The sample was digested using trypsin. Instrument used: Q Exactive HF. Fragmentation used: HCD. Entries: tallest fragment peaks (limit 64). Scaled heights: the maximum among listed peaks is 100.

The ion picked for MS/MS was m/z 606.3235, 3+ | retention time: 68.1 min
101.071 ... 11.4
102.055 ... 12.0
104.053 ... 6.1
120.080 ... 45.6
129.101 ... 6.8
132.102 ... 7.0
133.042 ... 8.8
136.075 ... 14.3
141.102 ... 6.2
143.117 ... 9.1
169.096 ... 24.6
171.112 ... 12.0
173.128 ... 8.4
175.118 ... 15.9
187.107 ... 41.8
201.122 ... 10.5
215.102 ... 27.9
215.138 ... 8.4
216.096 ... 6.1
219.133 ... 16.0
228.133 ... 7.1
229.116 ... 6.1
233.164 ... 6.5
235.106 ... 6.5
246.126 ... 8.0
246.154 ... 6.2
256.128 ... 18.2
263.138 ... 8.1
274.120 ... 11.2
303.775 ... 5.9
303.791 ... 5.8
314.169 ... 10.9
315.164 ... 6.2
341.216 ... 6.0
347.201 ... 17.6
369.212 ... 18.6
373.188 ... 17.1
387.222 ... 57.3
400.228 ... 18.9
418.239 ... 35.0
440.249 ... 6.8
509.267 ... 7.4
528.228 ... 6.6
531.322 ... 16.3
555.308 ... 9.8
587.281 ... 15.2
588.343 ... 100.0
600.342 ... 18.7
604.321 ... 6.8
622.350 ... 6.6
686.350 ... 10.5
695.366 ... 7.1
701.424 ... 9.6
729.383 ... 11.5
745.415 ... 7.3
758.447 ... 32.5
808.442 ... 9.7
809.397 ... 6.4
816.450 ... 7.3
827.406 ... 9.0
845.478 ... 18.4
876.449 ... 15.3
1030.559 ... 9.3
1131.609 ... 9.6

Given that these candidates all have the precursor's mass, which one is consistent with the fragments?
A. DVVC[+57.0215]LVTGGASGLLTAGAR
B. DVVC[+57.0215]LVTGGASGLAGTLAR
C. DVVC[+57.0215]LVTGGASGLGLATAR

Which one? C, DVVC[+57.0215]LVTGGASGLGLATAR. Matching the b and y ions to the spectrum gives 12 for A, 12 for B and 15 for C.

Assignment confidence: almost certain, 99%
Peak annotations: y1 at 175.118; y2 at 246.154; y3 at 347.201; y4 at 418.239; y5 at 531.322; y6 at 588.343; y7 at 701.424; y8 at 758.447; y9 at 845.478; y12 at 1030.559; y13 at 1131.609; b2 at 215.102; b3 at 314.169; b5 at 587.281; b6 at 686.350; y4-H2O at 400.228; a2 at 187.107; int GL-CO at 143.117; int GL at 171.112; int VT-CO at 173.128; int VT at 201.122; int TGG at 216.096; int GLG at 228.133; int C[+57.0215]L-CO at 246.126; int C[+57.0215]L at 274.120; int VTGG at 315.164; int GLGL at 341.216; int VC[+57.0215]L at 373.188; C(cam) immonium at 133.042